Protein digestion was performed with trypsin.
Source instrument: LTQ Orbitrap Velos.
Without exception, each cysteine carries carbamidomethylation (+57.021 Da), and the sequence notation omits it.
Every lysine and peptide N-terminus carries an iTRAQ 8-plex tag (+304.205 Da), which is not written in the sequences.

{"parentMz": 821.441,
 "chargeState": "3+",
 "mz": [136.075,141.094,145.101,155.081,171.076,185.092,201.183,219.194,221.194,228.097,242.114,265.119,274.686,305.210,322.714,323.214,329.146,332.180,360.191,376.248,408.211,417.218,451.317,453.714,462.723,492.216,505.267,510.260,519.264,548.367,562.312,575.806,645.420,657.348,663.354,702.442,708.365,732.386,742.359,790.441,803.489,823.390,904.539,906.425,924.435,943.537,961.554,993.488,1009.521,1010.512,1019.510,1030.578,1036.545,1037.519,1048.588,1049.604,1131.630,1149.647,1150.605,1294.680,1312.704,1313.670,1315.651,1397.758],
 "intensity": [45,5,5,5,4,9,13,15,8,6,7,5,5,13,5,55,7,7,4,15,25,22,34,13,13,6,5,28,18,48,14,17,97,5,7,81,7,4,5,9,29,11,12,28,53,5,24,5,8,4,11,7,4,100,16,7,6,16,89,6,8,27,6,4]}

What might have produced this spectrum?
AGETCTLIYTSGTTGPPK [secure, 99%]

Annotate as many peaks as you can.
- 136.075: Y immonium
- 155.081: internal-GP
- 265.119: internal-YT
- 274.686: y2²⁺
- 305.210: cleaved tag
- 323.214: y3²⁺
- 376.248: b1
- 451.317: y1
- 548.367: y2
- 562.312: b3
- 645.420: y3
- 663.354: b4
- 702.442: y4
- 803.489: y5
- 823.390: b5
- 904.539: y6
- 906.425: b6-H2O
- 924.435: b6
- 943.537: y7-H2O
- 961.554: y7
- 1009.521: a7
- 1019.510: b7-H2O
- 1030.578: y8-H2O
- 1037.519: b7
- 1048.588: y8
- 1131.630: y9-H2O
- 1149.647: y9
- 1150.605: b8
- 1294.680: y10-H2O
- 1312.704: y10
- 1313.670: b9

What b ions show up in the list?
b1, b3, b4, b5, b6, b7, b8 and b9.

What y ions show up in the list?
y1, y2, y3, y4, y5, y6, y7, y8, y9 and y10.

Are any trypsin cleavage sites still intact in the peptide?
Missed sites: 0.

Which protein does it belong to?
Long-chain acyl-CoA synthetase 4 (U5TS58), residues 214 to 231.